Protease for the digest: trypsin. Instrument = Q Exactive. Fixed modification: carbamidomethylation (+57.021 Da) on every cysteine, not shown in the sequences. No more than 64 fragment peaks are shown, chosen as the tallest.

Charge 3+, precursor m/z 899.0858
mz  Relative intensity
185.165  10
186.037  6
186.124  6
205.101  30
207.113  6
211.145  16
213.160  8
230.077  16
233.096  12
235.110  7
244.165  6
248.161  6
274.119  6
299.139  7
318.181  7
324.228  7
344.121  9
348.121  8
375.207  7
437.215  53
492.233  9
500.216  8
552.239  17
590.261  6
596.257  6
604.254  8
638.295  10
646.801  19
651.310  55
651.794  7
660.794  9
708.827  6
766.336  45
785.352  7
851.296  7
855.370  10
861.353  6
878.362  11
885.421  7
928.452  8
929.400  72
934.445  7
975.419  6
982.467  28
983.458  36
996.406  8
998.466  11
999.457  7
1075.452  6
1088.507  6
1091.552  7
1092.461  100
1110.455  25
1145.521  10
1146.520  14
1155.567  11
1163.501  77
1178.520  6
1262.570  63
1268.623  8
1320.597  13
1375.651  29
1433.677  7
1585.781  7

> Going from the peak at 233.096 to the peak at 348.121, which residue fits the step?
The interval measures 115.025 and matches aspartate (D), residue mass 115.027.

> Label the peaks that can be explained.
437.215: y3 +FDR, 552.239: y4 +D, 651.310: y5 +V, 766.336: y6 +D, 929.400: y7 +Y, 1092.461: y8 +Y, 1163.501: y9 +A, 1262.570: y10 +V, 1375.651: y11 +I, 1585.781: y13 +PL, 233.096: b2 +TM, 348.121: b3 +D, 996.406: b9, 1110.455: b10 +N, 604.254: b11²⁺ +P, 1320.597: b12 +L, 660.794: b12²⁺, 1433.677: b13 +I, 1075.452: y8-NH3, 851.296: b8-NH3, 651.794: b12-H2O²⁺, 708.827: b13-NH3²⁺, 205.101: a2, 185.165: int. IV-CO, 207.113: int. AY-CO, 211.145: int. PL, 213.160: int. IV, 230.077: int. DN, 235.110: int. AY, 324.228: int. PLI

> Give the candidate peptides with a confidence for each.
TMDNSDGFKNPLIVAYYDVDFDR 0.99

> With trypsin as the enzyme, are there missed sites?
Missed cleavages: 1; C-terminal to K9.

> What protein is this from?
Protein disulfide-isomerase (M513_04105, A0A085NG06), residues 237 to 259.